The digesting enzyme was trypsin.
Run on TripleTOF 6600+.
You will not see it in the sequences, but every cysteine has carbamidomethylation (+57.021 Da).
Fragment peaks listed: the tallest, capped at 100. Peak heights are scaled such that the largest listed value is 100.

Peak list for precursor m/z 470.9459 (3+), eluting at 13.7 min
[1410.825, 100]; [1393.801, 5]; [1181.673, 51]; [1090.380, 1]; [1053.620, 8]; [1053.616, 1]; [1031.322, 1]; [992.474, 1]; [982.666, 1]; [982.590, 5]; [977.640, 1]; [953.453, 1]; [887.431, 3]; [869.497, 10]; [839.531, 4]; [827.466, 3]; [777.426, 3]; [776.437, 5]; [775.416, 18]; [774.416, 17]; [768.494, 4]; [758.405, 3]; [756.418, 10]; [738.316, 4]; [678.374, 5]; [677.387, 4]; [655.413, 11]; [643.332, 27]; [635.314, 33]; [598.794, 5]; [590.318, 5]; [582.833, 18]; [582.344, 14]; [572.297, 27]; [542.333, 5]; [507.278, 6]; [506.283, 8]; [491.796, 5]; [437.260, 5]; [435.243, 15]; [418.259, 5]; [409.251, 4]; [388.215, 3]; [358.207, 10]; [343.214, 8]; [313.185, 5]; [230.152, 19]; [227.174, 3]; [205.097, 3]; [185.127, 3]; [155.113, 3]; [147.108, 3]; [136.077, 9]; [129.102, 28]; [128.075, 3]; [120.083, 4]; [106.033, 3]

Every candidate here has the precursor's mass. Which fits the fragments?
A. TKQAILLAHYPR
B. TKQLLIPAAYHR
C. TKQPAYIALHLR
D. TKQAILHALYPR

TKQAILLAHYPR, listed as A.

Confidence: 0.99
Ions assigned:
128.075: y2-17^2
136.077: Y immonium
185.127: internal AI
227.174: internal IL
230.152: b2
313.185: internal QAI
358.207: b3
435.243: y3
437.260: y11^3
491.796: y8^2
542.333: b5
572.297: y4
582.833: y10-17^2
643.332: y5
655.413: b6
756.418: y6
768.494: b7
839.531: b8
869.497: y7
982.590: y8
1053.620: y9
1181.673: y10
1410.825: parent